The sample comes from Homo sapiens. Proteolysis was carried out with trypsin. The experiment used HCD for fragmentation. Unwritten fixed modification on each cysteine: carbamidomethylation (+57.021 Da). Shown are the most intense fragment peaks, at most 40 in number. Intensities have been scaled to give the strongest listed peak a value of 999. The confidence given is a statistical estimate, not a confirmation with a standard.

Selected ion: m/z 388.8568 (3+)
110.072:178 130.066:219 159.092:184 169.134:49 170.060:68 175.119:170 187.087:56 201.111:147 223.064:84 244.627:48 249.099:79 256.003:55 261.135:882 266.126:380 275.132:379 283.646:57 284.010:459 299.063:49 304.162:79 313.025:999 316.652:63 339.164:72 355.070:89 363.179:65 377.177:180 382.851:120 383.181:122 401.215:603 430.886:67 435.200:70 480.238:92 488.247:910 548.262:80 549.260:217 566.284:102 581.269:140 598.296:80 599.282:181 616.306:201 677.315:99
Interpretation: HQPWQSPER (very strong)
Chemical formula: C51H73N17O15
Calculated monoisotopic mass: 1163.5472 Da
From protein: Zinc phosphodiesterase ELAC protein 2 (ELAC2, Q9BQ52)
Position in protein: 194-202
Precursor neutral mass: 1163.549 Da
Annotation: {"488.247": "y4", "401.215": "y3", "266.126": "b2", "275.132": "b4 2+", "549.260": "b4", "616.306": "y5", "159.092": "Imm-W", "599.282": "y5-NH3", "110.072": "Imm-H", "175.119": "y1", "201.111": "y3 2+", "383.181": "precursor-NH3 3+", "382.851": "precursor-H2O 3+", "677.315": "b5", "598.296": "y5-H2O", "249.099": "b2-NH3", "304.162": "y2", "339.164": "b5 2+", "363.179": "b3", "244.627": "y4 2+"}